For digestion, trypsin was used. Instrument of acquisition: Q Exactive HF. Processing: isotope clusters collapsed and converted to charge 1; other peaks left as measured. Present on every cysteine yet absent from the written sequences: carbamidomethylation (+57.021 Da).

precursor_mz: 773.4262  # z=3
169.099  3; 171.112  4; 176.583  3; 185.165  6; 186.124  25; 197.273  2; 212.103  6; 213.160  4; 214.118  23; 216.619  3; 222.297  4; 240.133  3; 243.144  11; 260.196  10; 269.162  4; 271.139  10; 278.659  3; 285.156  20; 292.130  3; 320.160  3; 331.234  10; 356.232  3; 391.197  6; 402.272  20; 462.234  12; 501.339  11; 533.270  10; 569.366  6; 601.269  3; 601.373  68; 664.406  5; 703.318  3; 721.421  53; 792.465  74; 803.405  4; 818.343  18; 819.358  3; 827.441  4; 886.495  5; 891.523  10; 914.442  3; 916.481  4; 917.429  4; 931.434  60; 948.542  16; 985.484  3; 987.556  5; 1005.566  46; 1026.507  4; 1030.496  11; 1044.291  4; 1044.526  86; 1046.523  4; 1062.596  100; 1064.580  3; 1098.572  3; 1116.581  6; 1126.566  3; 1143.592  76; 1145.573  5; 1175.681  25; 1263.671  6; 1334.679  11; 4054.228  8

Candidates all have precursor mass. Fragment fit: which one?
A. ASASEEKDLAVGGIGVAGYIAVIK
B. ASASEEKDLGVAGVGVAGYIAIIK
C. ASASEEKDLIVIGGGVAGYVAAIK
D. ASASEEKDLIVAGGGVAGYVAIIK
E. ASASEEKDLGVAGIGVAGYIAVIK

Answer: C
b and y ion matches: 4 for A, 4 for B, 17 for C, 7 for D and 4 for E.

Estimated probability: 0.99
Peaks accounted for: 171.112 is int IG, 185.165 is int IV-CO, 212.103 is b3-H2O, 213.160 is int IV, 214.118 is int GGV, 260.196 is y2, 271.139 is int GGGV, 285.156 is int IGGG, 292.130 is int AGY, 320.160 is int GYV, 331.234 is y3, 391.197 is int VAGY, 402.272 is y4, 501.339 is y5, 664.406 is y6, 703.318 is b7, 721.421 is y7, 792.465 is y8, 818.343 is b8, 891.523 is y9, 931.434 is b9, 948.542 is y10, 1005.566 is y11, 1026.507 is b10-H2O, 1044.526 is b10, 1062.596 is y12, 1126.566 is b11-NH3, 1143.592 is b11, 1175.681 is y13